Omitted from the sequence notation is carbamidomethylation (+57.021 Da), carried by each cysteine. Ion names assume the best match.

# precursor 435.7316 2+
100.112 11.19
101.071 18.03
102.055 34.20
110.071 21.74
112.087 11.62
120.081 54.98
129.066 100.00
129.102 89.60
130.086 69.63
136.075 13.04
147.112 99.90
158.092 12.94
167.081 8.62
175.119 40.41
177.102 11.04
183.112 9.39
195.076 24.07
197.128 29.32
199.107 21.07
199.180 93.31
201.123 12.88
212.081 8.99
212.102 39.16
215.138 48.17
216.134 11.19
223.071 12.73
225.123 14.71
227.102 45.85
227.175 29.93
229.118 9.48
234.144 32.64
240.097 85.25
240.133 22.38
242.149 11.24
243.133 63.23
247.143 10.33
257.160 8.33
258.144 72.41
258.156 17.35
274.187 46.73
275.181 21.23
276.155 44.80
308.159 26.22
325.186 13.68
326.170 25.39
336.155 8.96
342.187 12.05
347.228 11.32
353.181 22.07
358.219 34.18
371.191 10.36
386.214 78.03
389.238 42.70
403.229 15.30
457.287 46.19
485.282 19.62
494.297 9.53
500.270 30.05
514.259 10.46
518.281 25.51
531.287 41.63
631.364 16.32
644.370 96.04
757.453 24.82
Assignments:
| m/z | ion |
|---|---|
| 147.112 | y1 |
| 276.155 | y2 |
| 389.238 | y3 |
| 518.281 | y4 |
| 631.364 | y5 |
| 240.097 | b2 |
| 353.181 | b3 |
| 129.102 | y1-H2O |
| 130.086 | y1-NH3 |
| 258.144 | y2-H2O |
| 500.270 | y4-H2O |
| 223.071 | b2-NH3 |
| 336.155 | b3-NH3 |
| 101.071 | a1 |
| 212.102 | a2 |
| 325.186 | a3 |
| 102.055 | imm. E |
Hits:
#1 QQ(-nh3)LELEK [0.60]
#2 Q(-nh3)QLELEK [0.15]
Measured neutral mass: 869.449 Da

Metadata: Sample organism: Rattus norvegicus. The study defines the protein composition of scent marks deposited by female rats and compares it with voided urine and clitoral gland extracts to identify the tissue origin of scent proteins. Samples come from Brown Norway and Wistar Han laboratory females and from wild-caught females, and were analysed by label-free quantitative proteomics. The digest was prepared with trypsin.